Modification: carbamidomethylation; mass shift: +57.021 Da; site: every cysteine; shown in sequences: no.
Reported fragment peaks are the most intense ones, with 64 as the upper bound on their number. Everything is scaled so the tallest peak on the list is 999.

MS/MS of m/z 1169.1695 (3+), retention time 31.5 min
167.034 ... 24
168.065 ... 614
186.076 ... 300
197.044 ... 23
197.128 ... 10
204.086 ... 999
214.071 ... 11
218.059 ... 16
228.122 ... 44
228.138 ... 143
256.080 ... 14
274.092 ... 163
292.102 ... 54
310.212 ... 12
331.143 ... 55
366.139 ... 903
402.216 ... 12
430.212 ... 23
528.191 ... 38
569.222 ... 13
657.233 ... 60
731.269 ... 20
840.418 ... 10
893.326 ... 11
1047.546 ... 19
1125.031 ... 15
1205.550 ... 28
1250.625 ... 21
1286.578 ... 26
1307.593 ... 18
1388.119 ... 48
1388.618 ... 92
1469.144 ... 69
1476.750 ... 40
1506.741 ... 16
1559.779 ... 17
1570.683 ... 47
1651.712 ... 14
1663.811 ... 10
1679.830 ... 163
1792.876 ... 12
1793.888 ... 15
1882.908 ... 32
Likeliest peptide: CGLVPVLAENYNK, glycosylated (about 2029 Da of glycan, composition uncertain), fairly high, 90%
Peak labels: HexNAc-2H2O 168.065; HexNAc-H2O 186.076; int(VP) 197.128; HexNAc 204.086; b2 218.059; int(LVP) 310.212; b3 331.143; HexHexNAc 366.139; a4 402.216; b4 430.212; Hex2HexNAc 528.191; Y1 2+ 840.418; y9 1047.546; Y0 1476.750; Y1 1679.830; Y2 1882.908

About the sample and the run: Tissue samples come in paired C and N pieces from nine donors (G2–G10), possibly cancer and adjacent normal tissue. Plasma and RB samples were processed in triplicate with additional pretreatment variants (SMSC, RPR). The sample: material: serum. The protease used was trypsin. Spectra were acquired by HCD fragmentation.